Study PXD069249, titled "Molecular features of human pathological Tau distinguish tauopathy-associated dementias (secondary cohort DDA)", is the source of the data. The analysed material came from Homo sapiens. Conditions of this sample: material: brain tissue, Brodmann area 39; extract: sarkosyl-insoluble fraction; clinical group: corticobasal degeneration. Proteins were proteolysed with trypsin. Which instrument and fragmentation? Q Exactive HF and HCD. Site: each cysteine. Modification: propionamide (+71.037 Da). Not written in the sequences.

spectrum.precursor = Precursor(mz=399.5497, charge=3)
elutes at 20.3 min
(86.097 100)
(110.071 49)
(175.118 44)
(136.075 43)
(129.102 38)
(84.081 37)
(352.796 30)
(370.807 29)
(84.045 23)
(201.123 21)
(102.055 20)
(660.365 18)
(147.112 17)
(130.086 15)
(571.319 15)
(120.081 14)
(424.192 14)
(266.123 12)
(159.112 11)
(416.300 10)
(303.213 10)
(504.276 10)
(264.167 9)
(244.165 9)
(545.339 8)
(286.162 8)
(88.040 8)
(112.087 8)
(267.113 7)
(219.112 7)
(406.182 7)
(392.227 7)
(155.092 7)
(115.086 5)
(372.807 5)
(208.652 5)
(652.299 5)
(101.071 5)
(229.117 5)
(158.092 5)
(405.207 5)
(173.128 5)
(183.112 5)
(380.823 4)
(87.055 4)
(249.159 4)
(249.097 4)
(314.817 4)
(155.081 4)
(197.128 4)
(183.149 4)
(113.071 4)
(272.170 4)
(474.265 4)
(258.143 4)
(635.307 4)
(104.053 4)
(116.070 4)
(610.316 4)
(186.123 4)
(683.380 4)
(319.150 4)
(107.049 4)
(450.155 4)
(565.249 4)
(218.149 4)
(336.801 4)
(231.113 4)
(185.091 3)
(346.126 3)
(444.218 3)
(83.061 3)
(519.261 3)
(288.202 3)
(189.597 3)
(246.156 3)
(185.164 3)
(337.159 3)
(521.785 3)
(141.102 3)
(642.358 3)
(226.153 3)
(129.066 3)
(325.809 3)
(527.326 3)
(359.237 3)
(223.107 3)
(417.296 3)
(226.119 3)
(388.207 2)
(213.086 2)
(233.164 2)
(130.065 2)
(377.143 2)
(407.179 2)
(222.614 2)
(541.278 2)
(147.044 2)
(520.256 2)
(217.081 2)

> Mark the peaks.
175.118 y1; 303.213 y2; 416.300 y3; 208.652 y3(2+); 545.339 y4; 660.365 y5; 266.123 b2; 337.159 b3; 424.192 b4; 652.299 b6; 158.092 y1-NH3; 527.326 y4-H2O; 264.167 y4-H2O(2+); 642.358 y5-H2O; 249.097 b2-NH3; 319.150 b3-H2O; 406.182 b4-H2O; 519.261 b5-H2O; 84.045 imm. E-H2O; 84.081 imm. K-NH3; 86.097 imm. L/I; 101.071 imm. Q; 102.055 imm. E; 110.071 imm. H; 112.087 imm. R-NH3

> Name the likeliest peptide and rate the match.
HQASIS(fo)ELKR
Match probability: 90%

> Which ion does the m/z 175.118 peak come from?
The m/z 175.118 peak is y1, meaning the last residue (R), charge 1+.

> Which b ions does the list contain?
b2, b3, b4 and b6.

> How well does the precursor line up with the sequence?
The m/z should be 399.5509 in theory, so the error is -3.1 ppm.